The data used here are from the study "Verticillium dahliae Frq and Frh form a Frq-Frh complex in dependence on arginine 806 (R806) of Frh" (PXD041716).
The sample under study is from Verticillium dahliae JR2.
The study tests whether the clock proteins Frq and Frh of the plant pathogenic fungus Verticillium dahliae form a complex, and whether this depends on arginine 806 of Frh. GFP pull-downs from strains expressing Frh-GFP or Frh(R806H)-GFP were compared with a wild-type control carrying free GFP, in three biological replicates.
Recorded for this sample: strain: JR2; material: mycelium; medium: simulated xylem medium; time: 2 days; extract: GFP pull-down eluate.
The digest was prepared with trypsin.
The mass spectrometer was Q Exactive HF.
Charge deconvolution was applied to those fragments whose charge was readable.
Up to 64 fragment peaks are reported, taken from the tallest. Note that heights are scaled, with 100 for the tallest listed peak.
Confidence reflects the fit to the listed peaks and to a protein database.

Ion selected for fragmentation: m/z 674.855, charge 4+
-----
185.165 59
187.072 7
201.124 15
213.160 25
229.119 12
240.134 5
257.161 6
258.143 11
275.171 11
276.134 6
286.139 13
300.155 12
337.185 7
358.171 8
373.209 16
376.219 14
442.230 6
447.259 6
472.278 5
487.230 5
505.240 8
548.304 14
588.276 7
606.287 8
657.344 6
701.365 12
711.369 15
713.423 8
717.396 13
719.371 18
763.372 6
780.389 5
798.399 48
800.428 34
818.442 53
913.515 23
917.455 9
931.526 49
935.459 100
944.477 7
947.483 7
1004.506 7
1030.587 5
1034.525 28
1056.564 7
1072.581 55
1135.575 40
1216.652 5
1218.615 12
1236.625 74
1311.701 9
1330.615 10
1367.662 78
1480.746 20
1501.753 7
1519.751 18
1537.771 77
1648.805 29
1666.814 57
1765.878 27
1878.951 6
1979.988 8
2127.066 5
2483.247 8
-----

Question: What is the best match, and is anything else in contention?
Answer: VINDKFTIVEGLMTTVHSYTATQK
Conf.: 0.99

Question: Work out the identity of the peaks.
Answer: 275.171: y2 +QK | 376.219: y3 +T | 447.259: y4 +A | 548.304: y5 +T | 711.369: y6 +Y | 798.399: y7 +S | 935.459: y8 +H | 1034.525: y9 +V | 1135.575: y10 +T | 1236.625: y11 +T | 1367.662: y12 +M | 1480.746: y13 +L | 1537.771: y14 +G | 1666.814: y15 +E | 1765.878: y16 +V | 1878.951: y17 +I | 2127.066: y19 +FT | 213.160: b2 +VI | 442.230: b4 +ND | 717.396: b6 +KF | 818.442: b7 +T | 931.526: b8 +I | 1030.587: b9 +V | 1216.652: b11 +EG | 257.161: y2-H2O | 258.143: y2-NH3 | 780.389: y7-H2O | 917.455: y8-H2O | 1218.615: y11-H2O | 1519.751: y14-H2O | 1648.805: y15-H2O | 800.428: b7-H2O | 913.515: b8-H2O | 185.165: a2 | 187.072: int(EG) | 201.124: int(TV) | 229.119: int(VE) | 286.139: int(VEG) | 300.155: int(EGL) | 358.171: int(NDK) | 487.230: int(VHSY) | 505.240: int(NDKF)

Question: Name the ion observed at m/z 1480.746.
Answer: The ion y13 gives the peak at m/z 1480.746; it corresponds to the last 13 residues (LMTTVHSYTATQK), charge 1+.

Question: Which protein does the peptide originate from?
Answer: Glyceraldehyde-3-phosphate dehydrogenase (BJF96_g223, A0A2J8EG89), residues 163 to 186.

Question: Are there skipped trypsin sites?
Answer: The count is 1, after K5.

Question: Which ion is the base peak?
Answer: m/z 935.459 is identified as y8, representing the last 8 residues (HSYTATQK), charge 1+.